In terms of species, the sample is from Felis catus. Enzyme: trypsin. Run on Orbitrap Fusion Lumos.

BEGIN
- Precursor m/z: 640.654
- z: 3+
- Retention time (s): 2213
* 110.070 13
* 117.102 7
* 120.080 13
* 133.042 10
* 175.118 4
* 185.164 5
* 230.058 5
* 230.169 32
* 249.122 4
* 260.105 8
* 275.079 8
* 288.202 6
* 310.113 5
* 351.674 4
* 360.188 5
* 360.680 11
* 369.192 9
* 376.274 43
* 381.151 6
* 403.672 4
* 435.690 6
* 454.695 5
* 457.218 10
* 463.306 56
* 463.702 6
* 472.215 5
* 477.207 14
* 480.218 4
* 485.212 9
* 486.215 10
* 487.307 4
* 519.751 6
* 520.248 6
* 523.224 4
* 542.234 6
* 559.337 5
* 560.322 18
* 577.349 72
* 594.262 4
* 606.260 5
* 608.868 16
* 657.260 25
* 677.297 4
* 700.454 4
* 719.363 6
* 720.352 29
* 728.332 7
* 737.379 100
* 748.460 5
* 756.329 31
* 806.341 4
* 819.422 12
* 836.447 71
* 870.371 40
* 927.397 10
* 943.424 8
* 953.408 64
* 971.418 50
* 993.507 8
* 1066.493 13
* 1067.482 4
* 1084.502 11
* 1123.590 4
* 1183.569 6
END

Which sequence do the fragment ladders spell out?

The precursor has m/z 640.654 and charge 3+, which gives a neutral mass of 1918.940 Da.

From a start of water plus a proton (19.018), the y ions read from the C-terminal end:
y1 376.274: +357.256 = K(+229.16)
y2 463.306: +87.032 = S
y3 577.349: +114.043 = N
y4 737.379: +160.030 = C(+57.02)
y5 836.447: +99.068 = V
Gap between the last y ion and the whole peptide (MH+): 1083.50 = a gap that this step does not resolve

The b ladder begins at 1.007 (a proton) and is read from the N-terminus:
b 485.212: +484.205 = a gap that this step does not resolve
b 542.234: +57.022 = G
b 657.260: +115.026 = D
b 756.329: +99.069 = V
b 870.371: +114.042 = N
b 971.418: +101.047 = T
b 1084.502: +113.084 = L/I
b 1183.569: +99.067 = V

From these steps alone: [484.205]GDVNTLVC(cam)NSK(tmt). L is written for L/I.

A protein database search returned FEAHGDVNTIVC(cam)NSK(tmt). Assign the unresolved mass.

484.205 = FEAH (calculated 484.207)
Peptide mass: 1918.941 Da (calculated).

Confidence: firm
Labelled peaks: imm. H = 110.070, imm. F = 120.080, imm. C(cam) = 133.042, intact tag = 230.169, a2+ = 249.122, internal VC(cam) = 260.105, internal C(cam)N = 275.079, internal HGD = 310.113, y4-H2O++ = 360.188, y4-NH3++ = 360.680, y4++ = 369.192, y1+ = 376.274, internal AHGD = 381.151, b8++ = 435.690, a4+ = 457.218, y2+ = 463.306, b9-H2O++ = 477.207, b4+ = 485.212, b9++ = 486.215, b5+ = 542.234, y3-H2O+ = 559.337, y3-NH3+ = 560.322, y3+ = 577.349, b6+ = 657.260, y4-H2O+ = 719.363, y4-NH3+ = 720.352, a7+ = 728.332, y4+ = 737.379, b7+ = 756.329, y5-NH3+ = 819.422, y5+ = 836.447, b8+ = 870.371, a9+ = 943.424, b9-H2O+ = 953.408, b9+ = 971.418, b10-H2O+ = 1066.493, b10-NH3+ = 1067.482, b10+ = 1084.502, b11+ = 1183.569